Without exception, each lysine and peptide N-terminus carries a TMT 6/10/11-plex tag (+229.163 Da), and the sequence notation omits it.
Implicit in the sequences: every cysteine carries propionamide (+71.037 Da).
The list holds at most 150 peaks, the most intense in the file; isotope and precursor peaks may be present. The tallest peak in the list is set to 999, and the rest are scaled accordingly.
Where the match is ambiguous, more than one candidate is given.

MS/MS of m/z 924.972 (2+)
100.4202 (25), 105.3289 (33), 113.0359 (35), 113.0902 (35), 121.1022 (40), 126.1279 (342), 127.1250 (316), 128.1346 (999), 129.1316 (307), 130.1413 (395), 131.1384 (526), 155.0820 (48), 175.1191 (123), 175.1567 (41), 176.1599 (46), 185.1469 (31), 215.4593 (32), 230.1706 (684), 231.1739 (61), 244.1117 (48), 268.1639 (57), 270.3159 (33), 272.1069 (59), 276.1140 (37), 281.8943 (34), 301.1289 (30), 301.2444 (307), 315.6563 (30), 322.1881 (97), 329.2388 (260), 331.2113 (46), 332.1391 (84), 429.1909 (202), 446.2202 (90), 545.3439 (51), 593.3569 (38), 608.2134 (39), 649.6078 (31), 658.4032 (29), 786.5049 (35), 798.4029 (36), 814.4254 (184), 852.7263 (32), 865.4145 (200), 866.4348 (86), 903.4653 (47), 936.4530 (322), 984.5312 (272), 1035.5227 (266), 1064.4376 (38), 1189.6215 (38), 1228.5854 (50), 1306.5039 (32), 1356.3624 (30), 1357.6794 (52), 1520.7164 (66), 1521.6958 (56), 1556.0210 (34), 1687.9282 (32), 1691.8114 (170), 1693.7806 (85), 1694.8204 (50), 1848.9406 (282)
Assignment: VYEEDAVPGLTPCR (99%)
PTMs: only the fixed ones
Elemental formula: C78[13C]4H130N19[15N]O26S
Theoretical neutral mass: 1847.9290 Da
Intensity explained: 79%
Backbone bonds with an ion: 6 of 13
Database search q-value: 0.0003
Organism: Mus musculus
Fragment ions: 126.13 = reporter | 127.13 = reporter | 128.13 = reporter | 129.13 = reporter | 130.14 = reporter | 131.14 = reporter | 155.08 = PG internal | 175.12 = y1+ | 230.17 = whole tag | 231.17 = whole tag isotope | 244.11 = PC-CO internal | 268.16 = AVP internal | 272.11 = PC internal | 301.24 = a1+ | 329.24 = b1+ | 332.14 = y2-NH3+ | 429.19 = y3-NH3+ | 446.22 = y3+ | 814.43 = y7+ | 865.41 = b5+ | 936.45 = b6+ | 984.53 = y9+ | 1035.52 = b7+ | 1520.72 = y13+ | 1848.94 = prec+

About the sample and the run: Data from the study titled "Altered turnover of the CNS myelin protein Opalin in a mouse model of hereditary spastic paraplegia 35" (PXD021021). The sample was sourced from Mus musculus. Conditions of this sample: material: brain myelin; mixed conditions: wild type and FA2H knockout at 6, 13 and 17 months. The protein sample was treated with trypsin for digestion. Source instrument: LTQ Orbitrap Velos. The peak lists were processed by MaxQuant, which moves fragments of known charge to their 1+ m/z.